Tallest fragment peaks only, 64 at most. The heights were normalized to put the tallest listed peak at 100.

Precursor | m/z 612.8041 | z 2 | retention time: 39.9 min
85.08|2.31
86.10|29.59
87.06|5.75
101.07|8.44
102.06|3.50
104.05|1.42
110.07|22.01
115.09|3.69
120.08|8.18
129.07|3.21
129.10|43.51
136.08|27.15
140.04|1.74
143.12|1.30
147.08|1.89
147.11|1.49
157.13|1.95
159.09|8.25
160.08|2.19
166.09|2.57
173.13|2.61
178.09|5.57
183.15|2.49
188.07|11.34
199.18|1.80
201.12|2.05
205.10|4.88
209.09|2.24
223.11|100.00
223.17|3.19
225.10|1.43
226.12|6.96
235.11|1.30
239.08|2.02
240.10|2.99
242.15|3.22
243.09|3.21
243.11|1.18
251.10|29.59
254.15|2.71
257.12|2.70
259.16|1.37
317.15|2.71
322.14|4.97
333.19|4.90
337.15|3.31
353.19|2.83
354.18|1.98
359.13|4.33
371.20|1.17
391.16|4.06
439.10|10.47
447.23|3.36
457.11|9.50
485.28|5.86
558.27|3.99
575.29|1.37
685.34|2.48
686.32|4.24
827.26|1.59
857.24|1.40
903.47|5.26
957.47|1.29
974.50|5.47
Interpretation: SYASLQQNKW, 0.99
Elemental formula: C55H81N15O17
Error: +0.1 ppm
Bond coverage: 6 of 9
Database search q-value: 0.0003
Protein's organism: Homo sapiens
Neutral mass: 1223.594 Da
Order not fixed by the main ion series: S1-Y2, S4-Q6
Peak annotations:
223.11,a2
86.10,immonium L/I
251.10,b2
136.08,immonium Y
101.07,immonium Q
159.09,immonium W
87.06,immonium N
974.50,y8
903.47,y7
322.14,b3
333.19,y2
205.10,y1
686.32,y5-NH3
391.16,b4-H2O
558.27,y4-NH3
447.23,y3
242.15,int. LQ
257.12,int. QQ
173.13,int. SL-CO
201.12,int. SL
575.29,y4
235.11,int. YA
957.47,y8-NH3
243.11,int. QN
371.20,int. QNK

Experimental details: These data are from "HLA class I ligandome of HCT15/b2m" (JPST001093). The sample under study is from Homo sapiens. No digest: the peptides were measured without adding a protease. These spectra were measured on Q Exactive.